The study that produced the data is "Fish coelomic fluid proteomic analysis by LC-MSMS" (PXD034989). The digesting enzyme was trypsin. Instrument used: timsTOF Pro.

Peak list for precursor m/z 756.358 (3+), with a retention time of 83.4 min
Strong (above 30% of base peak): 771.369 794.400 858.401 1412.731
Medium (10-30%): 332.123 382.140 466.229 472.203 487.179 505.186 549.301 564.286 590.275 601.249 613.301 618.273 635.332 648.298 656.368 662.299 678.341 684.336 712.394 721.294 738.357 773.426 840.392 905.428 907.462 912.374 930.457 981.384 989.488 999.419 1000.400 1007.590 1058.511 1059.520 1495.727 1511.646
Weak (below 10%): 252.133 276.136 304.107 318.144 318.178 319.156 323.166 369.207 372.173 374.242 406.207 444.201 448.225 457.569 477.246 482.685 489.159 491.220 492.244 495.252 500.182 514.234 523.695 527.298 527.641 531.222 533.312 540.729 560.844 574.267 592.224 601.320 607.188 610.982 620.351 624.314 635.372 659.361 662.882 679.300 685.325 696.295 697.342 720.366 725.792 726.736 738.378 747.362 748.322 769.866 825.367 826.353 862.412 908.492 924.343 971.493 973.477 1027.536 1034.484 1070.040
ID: SSESNIFM[Oxidation]SPISISSAFAM[Oxidation]TK
Match probability: 0.99
Close rivals: none in contention
Chemical formula: C97H155N23O35S2 | Theoretical neutral mass: 2266.0497 Da | Bond coverage: 11 of 20 | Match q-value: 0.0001 | Precursor neutral mass: 2266.052 Da
Fragment matches: 858.40 y8, 771.37 y7, 794.40 y8-64, 613.30 y5, 1059.52 y10 M+1, 930.46 y17-17^2, 466.23 y4, 1058.51 y10, 618.27 b6, 549.30 y5-64, 505.19 b5, 999.42 b9, 382.14 int FM[Oxidation]S, 601.25 b6-17, 981.38 b9-18, 487.18 b5-18, 684.34 y6, 678.34 y13^2, 840.39 y8-18, 590.28 a6, 912.37 b8, 448.23 y4-18, 477.25 y9-18^2, 971.49 y9, 748.32 b7-17, 973.48 y18-18^2